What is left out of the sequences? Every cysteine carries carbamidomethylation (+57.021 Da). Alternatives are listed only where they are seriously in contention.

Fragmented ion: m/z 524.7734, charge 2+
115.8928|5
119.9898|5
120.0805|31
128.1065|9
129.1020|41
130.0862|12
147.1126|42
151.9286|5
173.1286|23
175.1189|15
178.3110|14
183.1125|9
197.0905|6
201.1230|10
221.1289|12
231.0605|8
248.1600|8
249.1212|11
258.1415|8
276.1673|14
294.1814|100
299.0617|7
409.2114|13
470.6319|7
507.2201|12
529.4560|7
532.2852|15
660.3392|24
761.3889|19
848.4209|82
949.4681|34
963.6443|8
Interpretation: VTSTQQQTR, near certain
Calculated mass: 1047.5309 Da; Share of listed intensity explained: 40%; Cleavages seen: 7 of 8; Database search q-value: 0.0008; Protein: Paxillin (PXN, P49023); Organism: Homo sapiens
Ion assignments:
y1 175.1189
y2 276.1673
y4 532.2852
y5 660.3392
y6 761.3889
y7 848.4209
y8 949.4681
b2 201.1230
b2-H2O 183.1125
a2 173.1286

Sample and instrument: The sample analysed here came from Homo sapiens. Experimental condition: strain: HEK293T; material: cells; genotype: control vector; treatment: control (empty vector); extract: anti-Flag immunoprecipitation. Enzyme: trypsin. Instrument = Orbitrap Fusion Lumos; fragmentation = HCD.